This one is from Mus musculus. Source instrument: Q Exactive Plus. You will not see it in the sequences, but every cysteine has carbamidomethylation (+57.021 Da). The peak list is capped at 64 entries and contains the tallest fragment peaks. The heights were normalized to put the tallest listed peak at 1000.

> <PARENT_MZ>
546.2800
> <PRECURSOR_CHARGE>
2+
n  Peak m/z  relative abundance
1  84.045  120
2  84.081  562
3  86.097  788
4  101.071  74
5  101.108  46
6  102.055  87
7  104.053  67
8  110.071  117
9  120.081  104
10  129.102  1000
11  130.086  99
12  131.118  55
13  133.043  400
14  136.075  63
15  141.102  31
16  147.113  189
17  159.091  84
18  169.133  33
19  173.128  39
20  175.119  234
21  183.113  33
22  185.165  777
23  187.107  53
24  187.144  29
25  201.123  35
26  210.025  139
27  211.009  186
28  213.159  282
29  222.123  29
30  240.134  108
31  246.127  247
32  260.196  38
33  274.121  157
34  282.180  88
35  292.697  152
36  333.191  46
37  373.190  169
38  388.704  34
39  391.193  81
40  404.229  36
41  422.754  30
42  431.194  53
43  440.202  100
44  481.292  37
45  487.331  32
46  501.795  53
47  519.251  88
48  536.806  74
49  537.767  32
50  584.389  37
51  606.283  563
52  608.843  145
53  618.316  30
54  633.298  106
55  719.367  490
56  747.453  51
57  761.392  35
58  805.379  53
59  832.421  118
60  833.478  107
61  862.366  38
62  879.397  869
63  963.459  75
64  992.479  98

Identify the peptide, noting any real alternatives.
1) VLCLSQSER	99%

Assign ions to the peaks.
Imm-E-H2O 84.045 | Imm-L/I 86.097 | Imm-Q 101.071 | Imm-E 102.055 | Imm-C(cam) 133.043 | internal-LS-CO 173.128 | y1 175.119 | internal-LS-H2O 183.113 | a2 185.165 | internal-LS 201.123 | b2 213.159 | internal-LC-CO 246.127 | internal-LC 274.121 | b3 373.190 | y3 391.193 | y7-H2O 2+ 431.194 | y7 2+ 440.202 | y4 519.251 | precursor-NH3 2+ 537.767 | y5 606.283 | y6 719.367 | y7-NH3 862.366 | y7 879.397 | y8 992.479

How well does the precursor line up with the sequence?
The calculated m/z comes out at 546.2793, for an error of +1.2 ppm.

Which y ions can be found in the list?
y1, y3, y4, y5, y6, y7 and y8.

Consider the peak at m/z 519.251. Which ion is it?
It is y4 at m/z 519.251: the last 4 residues (QSER), charge 1+.

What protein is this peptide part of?
Protein RRP5 homolog (Pdcd11, Q6NS46), residues 692 to 700.